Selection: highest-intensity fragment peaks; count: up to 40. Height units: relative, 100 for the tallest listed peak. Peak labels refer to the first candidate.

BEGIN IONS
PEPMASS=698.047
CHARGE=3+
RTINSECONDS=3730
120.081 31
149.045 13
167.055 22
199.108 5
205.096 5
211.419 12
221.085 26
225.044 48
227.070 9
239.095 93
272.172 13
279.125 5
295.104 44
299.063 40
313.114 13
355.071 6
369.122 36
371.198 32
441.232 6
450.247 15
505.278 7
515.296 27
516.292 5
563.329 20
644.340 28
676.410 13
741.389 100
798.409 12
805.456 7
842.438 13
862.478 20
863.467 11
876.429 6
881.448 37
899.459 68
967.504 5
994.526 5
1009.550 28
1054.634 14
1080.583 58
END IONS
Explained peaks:
Imm-F: 120.081
internal TP: 199.108
internal GF: 205.096
y2: 272.172
y7 2+: 371.198
y9-H2O 2+: 441.232
b4: 450.247
b9 2+: 505.278
y5: 515.296
b5: 563.329
y6: 644.340
b6: 676.410
y7: 741.389
b7: 805.456
y8: 842.438
b8: 862.478
y9-H2O: 881.448
y9: 899.459
y10-H2O: 994.526
b9: 1009.550
b10: 1080.583
Match: AQIHILEGFAIGTPESGVPR
Confidence: 99%
Chemical formula: C94H150N26O28 | Explained intensity: 56% | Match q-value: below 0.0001 | Source protein: Pyruvate carboxylase (pyc, Q57BA2) | Precursor neutral mass: 2091.119 Da | Order not shown by the fragments: A1-H4, S16-V18, P19-R20

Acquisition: Origin (species): Brucella abortus. Conditions of this sample: strain: 104-M; material: cells. Proteins were proteolysed with trypsin. Spectra were acquired on Q Exactive.